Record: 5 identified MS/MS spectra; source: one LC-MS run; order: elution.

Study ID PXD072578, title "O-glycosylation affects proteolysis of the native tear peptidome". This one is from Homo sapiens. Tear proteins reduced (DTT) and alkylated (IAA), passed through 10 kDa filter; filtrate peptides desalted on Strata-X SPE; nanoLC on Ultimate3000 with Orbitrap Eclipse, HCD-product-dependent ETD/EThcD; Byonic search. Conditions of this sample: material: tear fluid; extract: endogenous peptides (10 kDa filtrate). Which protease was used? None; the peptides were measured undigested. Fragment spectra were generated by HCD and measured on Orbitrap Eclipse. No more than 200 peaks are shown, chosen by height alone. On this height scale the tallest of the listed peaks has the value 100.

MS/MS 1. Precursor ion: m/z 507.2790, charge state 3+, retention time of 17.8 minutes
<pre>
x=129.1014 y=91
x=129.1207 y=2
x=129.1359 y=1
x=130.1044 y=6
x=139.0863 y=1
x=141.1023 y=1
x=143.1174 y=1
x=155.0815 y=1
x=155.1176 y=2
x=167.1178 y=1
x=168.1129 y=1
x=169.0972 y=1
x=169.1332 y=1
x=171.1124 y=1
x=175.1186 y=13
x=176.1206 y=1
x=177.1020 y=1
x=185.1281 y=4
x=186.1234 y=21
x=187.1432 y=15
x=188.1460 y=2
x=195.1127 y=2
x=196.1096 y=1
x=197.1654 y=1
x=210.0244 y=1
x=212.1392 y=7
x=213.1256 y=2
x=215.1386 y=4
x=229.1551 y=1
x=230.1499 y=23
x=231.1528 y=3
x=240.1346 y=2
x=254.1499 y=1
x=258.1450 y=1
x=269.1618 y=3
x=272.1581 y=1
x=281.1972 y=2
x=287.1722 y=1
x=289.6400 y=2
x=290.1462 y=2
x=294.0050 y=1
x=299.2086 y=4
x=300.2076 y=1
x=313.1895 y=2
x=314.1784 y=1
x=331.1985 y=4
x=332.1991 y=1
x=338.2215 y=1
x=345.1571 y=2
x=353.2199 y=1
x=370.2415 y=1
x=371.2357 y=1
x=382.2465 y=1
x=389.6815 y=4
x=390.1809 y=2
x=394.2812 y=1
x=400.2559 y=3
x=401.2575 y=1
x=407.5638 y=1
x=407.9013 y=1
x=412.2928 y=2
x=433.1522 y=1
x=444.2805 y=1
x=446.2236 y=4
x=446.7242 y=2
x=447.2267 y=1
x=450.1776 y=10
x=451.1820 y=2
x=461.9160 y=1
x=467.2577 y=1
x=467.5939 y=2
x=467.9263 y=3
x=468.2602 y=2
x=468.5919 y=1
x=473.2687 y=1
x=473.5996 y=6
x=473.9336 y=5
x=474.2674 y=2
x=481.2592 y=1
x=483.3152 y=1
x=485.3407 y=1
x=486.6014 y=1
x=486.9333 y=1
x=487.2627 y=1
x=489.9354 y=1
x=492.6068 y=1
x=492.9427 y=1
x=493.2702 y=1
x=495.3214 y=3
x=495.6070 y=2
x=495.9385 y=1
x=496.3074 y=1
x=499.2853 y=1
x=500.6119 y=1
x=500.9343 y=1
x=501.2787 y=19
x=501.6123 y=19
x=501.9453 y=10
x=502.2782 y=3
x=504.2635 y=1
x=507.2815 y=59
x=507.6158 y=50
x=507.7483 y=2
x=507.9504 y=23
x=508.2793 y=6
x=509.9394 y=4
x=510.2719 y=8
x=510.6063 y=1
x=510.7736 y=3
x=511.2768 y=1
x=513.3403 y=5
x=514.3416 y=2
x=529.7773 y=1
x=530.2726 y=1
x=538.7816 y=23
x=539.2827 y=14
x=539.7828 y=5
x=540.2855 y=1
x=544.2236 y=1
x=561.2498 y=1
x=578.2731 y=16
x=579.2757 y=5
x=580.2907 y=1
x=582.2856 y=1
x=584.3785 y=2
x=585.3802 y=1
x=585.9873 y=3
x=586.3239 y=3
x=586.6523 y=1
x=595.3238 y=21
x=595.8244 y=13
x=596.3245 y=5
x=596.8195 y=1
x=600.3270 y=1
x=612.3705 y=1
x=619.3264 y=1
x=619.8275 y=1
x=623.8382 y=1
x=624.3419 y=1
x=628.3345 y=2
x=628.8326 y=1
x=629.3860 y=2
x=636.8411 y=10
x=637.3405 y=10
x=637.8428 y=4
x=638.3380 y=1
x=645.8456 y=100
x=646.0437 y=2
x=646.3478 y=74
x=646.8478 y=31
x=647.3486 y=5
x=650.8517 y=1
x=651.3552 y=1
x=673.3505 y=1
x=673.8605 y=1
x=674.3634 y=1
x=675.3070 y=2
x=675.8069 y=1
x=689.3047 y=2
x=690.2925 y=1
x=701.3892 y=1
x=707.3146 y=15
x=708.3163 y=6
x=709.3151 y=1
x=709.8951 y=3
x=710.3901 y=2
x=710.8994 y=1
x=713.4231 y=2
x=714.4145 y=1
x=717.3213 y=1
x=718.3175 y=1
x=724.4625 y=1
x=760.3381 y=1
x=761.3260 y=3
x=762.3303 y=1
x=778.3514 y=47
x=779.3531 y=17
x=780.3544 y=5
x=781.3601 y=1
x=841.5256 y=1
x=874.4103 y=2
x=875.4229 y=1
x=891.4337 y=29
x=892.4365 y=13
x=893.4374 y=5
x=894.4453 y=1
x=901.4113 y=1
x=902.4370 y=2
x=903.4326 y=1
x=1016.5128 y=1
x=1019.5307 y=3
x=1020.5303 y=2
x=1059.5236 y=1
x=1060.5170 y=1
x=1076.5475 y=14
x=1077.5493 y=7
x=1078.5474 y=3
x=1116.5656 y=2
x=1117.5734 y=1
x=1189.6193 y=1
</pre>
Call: TKTLGKIAEKC[+57.0215]DR
P(correct): 99%
Calculated mass: 1518.8188 Da; Intensity explained: 79%; Cleavages seen: 12 of 12; Residues the ladder does not order: none
Peak identities: 143.1174 = internal-LG-CO; 171.1124 = internal-LG; 175.1186 = y(1); 176.1206 = y(1) M+1; 185.1281 = internal-IA; 186.1234 = internal-GK; 187.1432 = internal-TL-CO; 188.1460 = internal-TL-CO M+1; 212.1392 = b(2)-H2O; 213.1256 = b(2)-NH3; 215.1386 = internal-TL; 230.1499 = b(2); 231.1528 = b(2) M+1; 240.1346 = internal-EK-H2O; 254.1499 = internal-TLG-H2O; 258.1450 = internal-EK; 272.1581 = internal-TLG; 289.6400 = y(4)++; 290.1462 = y(2); 299.2086 = internal-LGK; 313.1895 = b(3)-H2O; 331.1985 = b(3); 332.1991 = b(3) M+1; 345.1571 = y(5)-H2O++; 389.6815 = y(6)++; 390.1809 = y(6)++ M+1; 400.2559 = internal-KTLG; 401.2575 = internal-KTLG M+1; 412.2928 = internal-LGKI; 433.1522 = y(3)-NH3; 444.2805 = b(4); 446.2236 = y(7)++; 446.7242 = y(7)++ M+1; 447.2267 = y(7)++ M+2; 450.1776 = y(3); 451.1820 = y(3) M+1; 473.5996 = y(12)+++; 473.9336 = y(12)+++ M+1; 474.2674 = y(12)+++ M+2; 501.2787 = prec-H2O+++; 501.6123 = prec-H2O+++ M+1; 501.9453 = prec-H2O+++ M+2; 502.2782 = prec-H2O+++ M+3; 507.2815 = prec+++; 507.6158 = prec+++ M+1; 507.9504 = prec+++ M+2; 510.2719 = y(8)++; 510.7736 = y(8)++ M+1; 511.2768 = y(8)++ M+2; 529.7773 = y(9)-H2O++; 530.2726 = y(9)-NH3++; 538.7816 = y(9)++; 539.2827 = y(9)++ M+1; 539.7828 = y(9)++ M+2; 540.2855 = y(9)++ M+3; 561.2498 = y(4)-NH3; 578.2731 = y(4); 579.2757 = y(4) M+1; 595.3238 = y(10)++; 595.8244 = y(10)++ M+1; 596.3245 = y(10)++ M+2; 612.3705 = b(6)-NH3; 636.8411 = y(11)-H2O++; 637.3405 = y(11)-H2O++ M+1; 637.8428 = y(11)-H2O++ M+2; 645.8456 = y(11)++; 646.3478 = y(11)++ M+1; 646.8478 = y(11)++ M+2; 647.3486 = y(11)++ M+3; 673.3505 = b(12)++; 689.3047 = y(5)-H2O; 690.2925 = y(5)-NH3; 701.3892 = y(12)-NH3++; 707.3146 = y(5); 708.3163 = y(5) M+1; 709.3151 = y(5) M+2; 709.8951 = y(12)++; 710.3901 = y(12)++ M+1; 724.4625 = b(7)-H2O; 760.3381 = y(6)-H2O; 761.3260 = y(6)-NH3; 762.3303 = y(6)-NH3 M+1; 778.3514 = y(6); 779.3531 = y(6) M+1; 780.3544 = y(6) M+2; 781.3601 = y(6) M+3; 874.4103 = y(7)-NH3; 891.4337 = y(7); 892.4365 = y(7) M+1; 893.4374 = y(7) M+2; 894.4453 = y(7) M+3; 1019.5307 = y(8); 1020.5303 = y(8) M+1; 1059.5236 = y(9)-NH3; 1076.5475 = y(9); 1077.5493 = y(9) M+1; 1078.5474 = y(9) M+2; 1189.6193 = y(10)

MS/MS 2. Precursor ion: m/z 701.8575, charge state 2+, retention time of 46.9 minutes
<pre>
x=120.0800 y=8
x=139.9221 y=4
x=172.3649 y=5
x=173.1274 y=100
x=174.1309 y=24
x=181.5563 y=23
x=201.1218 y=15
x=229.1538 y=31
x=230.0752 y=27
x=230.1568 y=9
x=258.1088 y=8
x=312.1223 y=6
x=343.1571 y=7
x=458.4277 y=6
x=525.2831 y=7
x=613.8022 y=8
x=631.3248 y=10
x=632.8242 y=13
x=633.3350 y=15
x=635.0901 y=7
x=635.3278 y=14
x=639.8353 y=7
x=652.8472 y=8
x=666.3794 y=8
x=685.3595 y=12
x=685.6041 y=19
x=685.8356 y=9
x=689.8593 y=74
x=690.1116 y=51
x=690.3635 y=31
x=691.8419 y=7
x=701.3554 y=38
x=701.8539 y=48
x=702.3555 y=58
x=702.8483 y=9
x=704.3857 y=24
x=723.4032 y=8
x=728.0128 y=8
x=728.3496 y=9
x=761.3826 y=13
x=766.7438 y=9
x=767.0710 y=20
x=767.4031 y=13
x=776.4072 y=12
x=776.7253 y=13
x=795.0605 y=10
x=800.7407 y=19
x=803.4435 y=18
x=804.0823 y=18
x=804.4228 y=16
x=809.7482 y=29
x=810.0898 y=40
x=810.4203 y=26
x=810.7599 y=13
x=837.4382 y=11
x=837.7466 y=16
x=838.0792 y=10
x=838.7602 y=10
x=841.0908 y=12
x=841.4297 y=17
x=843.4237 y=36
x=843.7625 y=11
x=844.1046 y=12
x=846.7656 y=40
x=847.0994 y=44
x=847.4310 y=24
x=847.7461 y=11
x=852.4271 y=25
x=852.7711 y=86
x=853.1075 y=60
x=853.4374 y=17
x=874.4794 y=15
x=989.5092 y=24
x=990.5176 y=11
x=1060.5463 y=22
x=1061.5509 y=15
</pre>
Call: DNIADAVAC[+57.0215]AKRV
P(correct): 90%
Calculated mass: 1401.7034 Da; Intensity explained: 19%; Cleavages seen: 7 of 12; Residues the ladder does not order: D1-N2, C9-V13
Peak identities: 230.0752 = b(2); 343.1571 = b(3); 633.3350 = y(5); 635.3278 = y(12)-H2O++; 701.8539 = prec++; 702.3555 = prec++ M+1; 704.3857 = y(6); 803.4435 = y(7); 874.4794 = y(8); 989.5092 = y(9); 990.5176 = y(9) M+1; 1060.5463 = y(10); 1061.5509 = y(10) M+1

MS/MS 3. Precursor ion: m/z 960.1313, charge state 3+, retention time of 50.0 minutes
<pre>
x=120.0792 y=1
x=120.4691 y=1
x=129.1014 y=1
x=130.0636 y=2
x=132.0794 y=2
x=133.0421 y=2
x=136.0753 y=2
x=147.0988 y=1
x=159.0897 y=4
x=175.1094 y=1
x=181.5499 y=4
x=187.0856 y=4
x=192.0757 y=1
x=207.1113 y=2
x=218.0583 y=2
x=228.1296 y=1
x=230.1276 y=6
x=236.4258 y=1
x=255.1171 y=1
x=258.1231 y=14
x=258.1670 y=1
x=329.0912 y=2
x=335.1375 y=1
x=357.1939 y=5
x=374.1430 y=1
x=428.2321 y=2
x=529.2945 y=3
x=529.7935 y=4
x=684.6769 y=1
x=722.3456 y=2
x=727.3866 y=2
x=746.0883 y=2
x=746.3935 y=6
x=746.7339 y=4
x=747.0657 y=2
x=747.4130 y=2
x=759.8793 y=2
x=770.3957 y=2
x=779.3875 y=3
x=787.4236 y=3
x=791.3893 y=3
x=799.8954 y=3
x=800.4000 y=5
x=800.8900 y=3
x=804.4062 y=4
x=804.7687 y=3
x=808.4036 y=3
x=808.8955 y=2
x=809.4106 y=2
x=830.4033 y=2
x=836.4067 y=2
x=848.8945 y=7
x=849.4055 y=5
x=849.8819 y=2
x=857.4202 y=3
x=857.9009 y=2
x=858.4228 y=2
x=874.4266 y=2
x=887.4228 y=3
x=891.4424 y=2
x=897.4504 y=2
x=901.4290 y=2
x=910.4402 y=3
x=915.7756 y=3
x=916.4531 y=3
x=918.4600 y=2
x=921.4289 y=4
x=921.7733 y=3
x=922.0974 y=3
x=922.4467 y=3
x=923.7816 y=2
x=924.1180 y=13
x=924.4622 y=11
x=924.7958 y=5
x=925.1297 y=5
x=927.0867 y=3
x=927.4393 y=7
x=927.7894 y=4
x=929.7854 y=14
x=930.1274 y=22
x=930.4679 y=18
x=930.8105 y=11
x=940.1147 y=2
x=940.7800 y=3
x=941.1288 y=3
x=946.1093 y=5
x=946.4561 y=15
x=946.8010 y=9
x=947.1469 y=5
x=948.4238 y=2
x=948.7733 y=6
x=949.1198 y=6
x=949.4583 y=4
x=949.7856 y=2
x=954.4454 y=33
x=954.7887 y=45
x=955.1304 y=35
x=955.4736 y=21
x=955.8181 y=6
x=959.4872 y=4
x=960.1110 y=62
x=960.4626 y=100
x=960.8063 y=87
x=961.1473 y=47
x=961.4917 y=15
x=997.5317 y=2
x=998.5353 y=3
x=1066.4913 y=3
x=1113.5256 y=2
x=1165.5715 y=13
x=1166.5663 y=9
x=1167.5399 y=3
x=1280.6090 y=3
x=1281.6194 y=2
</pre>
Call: AWVAWRNRC[+57.0215]QNRDVRQYVQGC[+57.0215]GV
P(correct): 90%
Calculated mass: 2877.3776 Da; Intensity explained: 15%; Cleavages seen: 9 of 22; Residues the ladder does not order: A1-W2, W5-R6, N7-R12, R15-G20, G22-V23
Peak identities: 133.0421 = C(cam) immonium; 136.0753 = Y immonium; 159.0897 = W immonium; 175.1094 = y(2); 230.1276 = a(2); 258.1231 = b(2); 335.1375 = y(3); 357.1939 = b(3); 428.2321 = b(4); 770.3957 = b(6); 791.3893 = b(12)-NH3++; 799.8954 = b(12)++; 800.4000 = b(12)++ M+1; 848.8945 = b(13)-NH3++; 857.4202 = b(13)++; 874.4266 = y(21)+++; 954.4454 = prec-NH3+++; 1066.4913 = y(9); 1165.5715 = y(10); 1166.5663 = y(10) M+1; 1280.6090 = y(11); 1281.6194 = y(11) M+1

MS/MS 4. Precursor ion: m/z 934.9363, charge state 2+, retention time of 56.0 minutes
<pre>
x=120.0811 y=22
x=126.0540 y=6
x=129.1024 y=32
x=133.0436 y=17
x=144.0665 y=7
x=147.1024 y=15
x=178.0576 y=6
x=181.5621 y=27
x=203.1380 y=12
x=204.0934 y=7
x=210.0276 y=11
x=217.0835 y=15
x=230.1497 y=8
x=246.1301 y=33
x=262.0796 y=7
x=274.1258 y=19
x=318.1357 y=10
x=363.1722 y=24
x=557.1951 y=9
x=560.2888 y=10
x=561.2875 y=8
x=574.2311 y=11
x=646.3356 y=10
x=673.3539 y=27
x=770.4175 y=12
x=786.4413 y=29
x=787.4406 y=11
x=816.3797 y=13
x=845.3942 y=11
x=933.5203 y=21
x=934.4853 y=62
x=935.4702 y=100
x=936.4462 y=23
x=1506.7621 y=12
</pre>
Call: SETKNLLFNDNTEC[+57.0215]LA
P(correct): 90%
Calculated mass: 1867.8622 Da; Intensity explained: 26%; Cleavages seen: 6 of 15; Residues the ladder does not order: S1-E2, K4-L6, F8-E13, L15-A16
Peak identities: 120.0811 = F immonium; 133.0436 = C(cam) immonium; 203.1380 = y(2); 217.0835 = b(2); 318.1357 = b(3); 363.1722 = y(3); 673.3539 = b(6); 786.4413 = b(7); 787.4406 = b(7) M+1

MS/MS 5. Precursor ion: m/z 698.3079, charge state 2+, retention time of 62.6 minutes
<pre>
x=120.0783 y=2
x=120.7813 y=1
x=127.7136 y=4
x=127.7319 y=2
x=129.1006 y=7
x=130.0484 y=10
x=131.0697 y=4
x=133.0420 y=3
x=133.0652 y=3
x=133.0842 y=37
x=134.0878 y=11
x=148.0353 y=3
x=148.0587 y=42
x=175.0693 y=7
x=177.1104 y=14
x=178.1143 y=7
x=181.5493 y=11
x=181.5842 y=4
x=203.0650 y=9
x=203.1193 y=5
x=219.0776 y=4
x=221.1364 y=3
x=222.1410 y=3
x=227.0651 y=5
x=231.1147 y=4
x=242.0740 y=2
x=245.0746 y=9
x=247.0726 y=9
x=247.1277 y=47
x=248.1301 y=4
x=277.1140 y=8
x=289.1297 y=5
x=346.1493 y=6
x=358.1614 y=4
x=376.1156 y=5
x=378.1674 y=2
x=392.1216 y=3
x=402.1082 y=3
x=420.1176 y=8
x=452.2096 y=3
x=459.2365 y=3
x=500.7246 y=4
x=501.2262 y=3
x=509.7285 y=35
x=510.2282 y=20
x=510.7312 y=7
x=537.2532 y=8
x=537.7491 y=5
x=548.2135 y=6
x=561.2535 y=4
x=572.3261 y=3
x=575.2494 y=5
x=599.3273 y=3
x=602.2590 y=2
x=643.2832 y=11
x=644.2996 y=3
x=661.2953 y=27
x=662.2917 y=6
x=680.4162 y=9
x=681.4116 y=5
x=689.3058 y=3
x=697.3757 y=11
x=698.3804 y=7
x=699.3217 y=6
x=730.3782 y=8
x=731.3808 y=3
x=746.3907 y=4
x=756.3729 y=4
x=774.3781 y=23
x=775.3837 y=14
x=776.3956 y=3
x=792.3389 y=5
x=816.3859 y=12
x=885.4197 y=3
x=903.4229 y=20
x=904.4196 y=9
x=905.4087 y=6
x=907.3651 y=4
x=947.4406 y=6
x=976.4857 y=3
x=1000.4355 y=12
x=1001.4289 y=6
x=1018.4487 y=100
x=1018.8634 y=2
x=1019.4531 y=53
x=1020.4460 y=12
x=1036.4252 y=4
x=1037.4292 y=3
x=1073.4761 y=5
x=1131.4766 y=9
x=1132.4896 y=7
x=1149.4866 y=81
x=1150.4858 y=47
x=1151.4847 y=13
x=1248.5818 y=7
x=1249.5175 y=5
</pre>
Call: DSGC[+57.0215]KLLEDMVE
P(correct): 99%
Calculated mass: 1394.6058 Da; Intensity explained: 71%; Cleavages seen: 9 of 11; Residues the ladder does not order: D1-S2, G3-C4
Peak identities: 130.0484 = y(1)-H2O; 133.0420 = C(cam) immonium; 148.0587 = y(1); 175.0693 = a(2); 203.0650 = b(2); 203.1193 = internal-MV-CO; 219.0776 = internal-DM-CO; 227.0651 = internal-ED-H2O; 231.1147 = internal-MV; 242.0740 = b(3)-H2O; 245.0746 = internal-ED; 247.0726 = internal-DM; 247.1277 = y(2); 248.1301 = y(2) M+1; 289.1297 = internal-C[+57.0215]K; 358.1614 = internal-LED; 376.1156 = internal-EDM; 378.1674 = y(3); 392.1216 = a(4); 402.1082 = b(4)-H2O; 420.1176 = b(4); 452.2096 = b(8)++; 459.2365 = internal-GC[+57.0215]KL; 500.7246 = b(9)-H2O++; 501.2262 = b(9)-H2O++ M+1; 509.7285 = b(9)++; 510.2282 = b(9)++ M+1; 510.7312 = b(9)++ M+2; 548.2135 = b(5); 575.2494 = b(10)++; 643.2832 = b(6)-H2O; 661.2953 = b(6); 689.3058 = prec-H2O++; 756.3729 = b(7)-H2O; 774.3781 = b(7); 775.3837 = b(7) M+1; 885.4197 = b(8)-H2O; 903.4229 = b(8); 904.4196 = b(8) M+1; 976.4857 = y(8); 1000.4355 = b(9)-H2O; 1018.4487 = b(9); 1019.4531 = b(9) M+1; 1131.4766 = b(10)-H2O; 1132.4896 = b(10)-H2O M+1; 1149.4866 = b(10); 1150.4858 = b(10) M+1; 1151.4847 = b(10) M+2